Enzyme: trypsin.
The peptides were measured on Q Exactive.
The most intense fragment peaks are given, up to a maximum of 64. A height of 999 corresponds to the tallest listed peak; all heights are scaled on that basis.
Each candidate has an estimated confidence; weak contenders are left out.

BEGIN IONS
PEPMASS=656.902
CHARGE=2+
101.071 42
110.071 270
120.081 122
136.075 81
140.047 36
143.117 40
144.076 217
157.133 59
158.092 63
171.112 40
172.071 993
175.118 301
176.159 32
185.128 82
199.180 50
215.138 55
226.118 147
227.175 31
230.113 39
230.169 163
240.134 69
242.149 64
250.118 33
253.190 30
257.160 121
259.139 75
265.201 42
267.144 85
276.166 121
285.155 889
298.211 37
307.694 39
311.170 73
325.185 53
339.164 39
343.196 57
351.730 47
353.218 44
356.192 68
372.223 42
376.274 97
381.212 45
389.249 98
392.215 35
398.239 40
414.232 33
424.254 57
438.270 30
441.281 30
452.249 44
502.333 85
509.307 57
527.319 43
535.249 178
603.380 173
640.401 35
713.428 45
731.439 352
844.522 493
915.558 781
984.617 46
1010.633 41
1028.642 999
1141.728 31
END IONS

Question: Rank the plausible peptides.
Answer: NGILALQTLITR (0.99)

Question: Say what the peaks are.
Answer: 1028.642 (y(9)); 172.071 (b(2)); 285.155 (b(3)); 915.558 (y(8)); 844.522 (y(7)); 731.439 (y(6)); 175.118 (y(1)); 144.076 (a(2)); 603.380 (y(5)); 257.160 (a(3)); 276.166 (y(2)); 389.249 (y(3)); 502.333 (y(4)); 267.144 (b(3)-H2O); 185.128 (internal LA); 259.139 (y(2)-NH3); 242.149 (internal LQ); 158.092 (y(1)-NH3); 157.133 (internal LA-CO); 343.196 (internal LQT); 215.138 (internal TL); 325.185 (internal LQT-H2O); 199.180 (internal IL-CO); 713.428 (y(6)-H2O); 381.212 (b(4)-NH3); 452.249 (b(5)-NH3); 101.071 (immonium Q); 372.223 (y(3)-NH3); 1010.633 (y(9)-H2O); 398.239 (b(4)); 143.117 (internal GI-CO); 171.112 (internal GI); 230.113 (internal QT); 298.211 (internal ILA); 414.232 (internal ALQT); 1141.728 (y(10)); 227.175 (internal IL)

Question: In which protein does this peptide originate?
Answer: VWFA domain-containing protein (NEMVEDRAFT_v1g197755, A7RIU2), residues 117 to 128.

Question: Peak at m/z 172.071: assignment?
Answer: The peak at m/z 172.071 is assigned to b(2), which represents the first 2 residues (NG), charge 1+.

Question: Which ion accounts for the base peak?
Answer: Ion: y(9). m/z: 1028.642. Corresponds to the last 9 residues (LALQTLITR), charge 1+.

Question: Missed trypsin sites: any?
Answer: No missed cleavages.